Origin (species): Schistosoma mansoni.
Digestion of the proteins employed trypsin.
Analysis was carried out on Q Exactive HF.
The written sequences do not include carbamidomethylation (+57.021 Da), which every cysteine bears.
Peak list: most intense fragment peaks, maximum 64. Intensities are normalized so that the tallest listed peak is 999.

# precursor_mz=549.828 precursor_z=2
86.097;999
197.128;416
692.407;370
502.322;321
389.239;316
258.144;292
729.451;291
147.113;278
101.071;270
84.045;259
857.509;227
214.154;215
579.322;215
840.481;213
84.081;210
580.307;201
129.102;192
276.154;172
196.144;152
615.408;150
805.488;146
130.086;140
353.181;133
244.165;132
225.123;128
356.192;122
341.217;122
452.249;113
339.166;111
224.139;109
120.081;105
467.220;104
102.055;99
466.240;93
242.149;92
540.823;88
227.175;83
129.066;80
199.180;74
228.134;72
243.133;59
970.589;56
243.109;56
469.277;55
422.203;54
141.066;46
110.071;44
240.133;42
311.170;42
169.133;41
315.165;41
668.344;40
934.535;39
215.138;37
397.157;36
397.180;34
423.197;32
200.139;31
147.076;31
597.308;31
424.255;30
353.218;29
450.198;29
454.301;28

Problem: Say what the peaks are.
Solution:
mz,ion
84.045,immonium E-H2O
84.081,immonium K-NH3
86.097,immonium L/I
101.071,a(1)
102.055,immonium E
129.102,y(1)-H2O
130.086,y(1)-NH3
147.113,y(1)
199.180,LL-CO internal
200.139,NL-CO internal
214.154,a(2)
215.138,LE-CO internal
224.139,b(2)-H2O
225.123,b(2)-NH3
227.175,LL internal
228.134,NL internal
242.149,b(2)
243.109,QN internal
243.133,LE internal
258.144,y(2)-H2O
276.154,y(2)
341.217,NLL internal
353.181,b(3)-NH3
356.192,LQN internal
389.239,y(3)
454.301,NLLL internal
466.240,b(4)-H2O
467.220,b(4)-NH3
469.277,LQNL internal
502.322,y(4)
540.823,parent-H2O 2+
579.322,b(5)-H2O
580.307,b(5)-NH3
615.408,y(5)
692.407,b(6)-H2O
729.451,y(6)
805.488,b(7)-H2O
840.481,y(7)-NH3
857.509,y(7)
934.535,b(8)-H2O
970.589,y(8)

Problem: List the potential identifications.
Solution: QLQNLLLEK (99%)